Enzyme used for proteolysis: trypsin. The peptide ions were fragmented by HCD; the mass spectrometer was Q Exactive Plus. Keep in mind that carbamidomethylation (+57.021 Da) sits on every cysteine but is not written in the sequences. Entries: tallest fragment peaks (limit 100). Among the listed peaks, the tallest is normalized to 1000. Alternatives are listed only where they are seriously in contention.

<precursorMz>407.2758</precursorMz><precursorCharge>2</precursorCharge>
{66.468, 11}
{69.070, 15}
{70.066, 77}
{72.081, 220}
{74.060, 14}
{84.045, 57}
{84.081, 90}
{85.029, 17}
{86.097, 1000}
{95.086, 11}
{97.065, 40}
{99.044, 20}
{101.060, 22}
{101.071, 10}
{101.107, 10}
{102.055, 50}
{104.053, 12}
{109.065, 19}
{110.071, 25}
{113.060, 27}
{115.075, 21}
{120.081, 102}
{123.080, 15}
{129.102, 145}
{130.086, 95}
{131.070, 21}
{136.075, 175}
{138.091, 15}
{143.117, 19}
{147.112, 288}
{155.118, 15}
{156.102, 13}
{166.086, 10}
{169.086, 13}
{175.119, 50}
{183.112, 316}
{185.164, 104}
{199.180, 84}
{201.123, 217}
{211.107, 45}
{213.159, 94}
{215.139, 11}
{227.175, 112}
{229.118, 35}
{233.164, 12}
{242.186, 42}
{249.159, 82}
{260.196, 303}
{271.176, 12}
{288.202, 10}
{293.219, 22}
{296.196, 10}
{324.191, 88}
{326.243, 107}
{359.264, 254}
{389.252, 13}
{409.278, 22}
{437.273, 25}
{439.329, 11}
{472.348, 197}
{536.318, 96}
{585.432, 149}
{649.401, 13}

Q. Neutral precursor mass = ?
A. M = (m/z − 1.00728) × 2 = 812.537 Da.

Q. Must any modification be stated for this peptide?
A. No, none to report.

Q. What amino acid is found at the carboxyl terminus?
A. Lysine, written K.

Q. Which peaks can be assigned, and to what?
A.
ion	m/z
L/I immonium	86.097
y2	260.196
y1	147.112
y3	359.264
V immonium	72.081
a2	201.123
y4	472.348
y5	585.432
y1-H2O	129.102
int(LL)	227.175
int(VLL)	326.243
int(VL-CO)	185.164
y1-NH3	130.086
int(VL)	213.159
K-NH3 immonium	84.081
b3-H2O	324.191
int(LL-CO)	199.180
E-H2O immonium	84.045
a1	102.055
b2-H2O	211.107
y2-H2O	242.186
b2	229.118
b4-H2O	437.273
y5++	293.219
int(LLVL)	439.329
K immonium	101.107

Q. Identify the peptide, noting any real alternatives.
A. EVLLVLK
Estimated probability: 99%

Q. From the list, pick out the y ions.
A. y1, y2, y3, y4 and y5.

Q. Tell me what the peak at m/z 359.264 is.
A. m/z: 359.264 | Ion: y3 | Description: the last 3 residues (VLK), charge 1+

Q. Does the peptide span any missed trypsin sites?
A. It has none.

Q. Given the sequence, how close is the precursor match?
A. The calculated value is m/z 407.2758, and the resulting error is -0.1 ppm.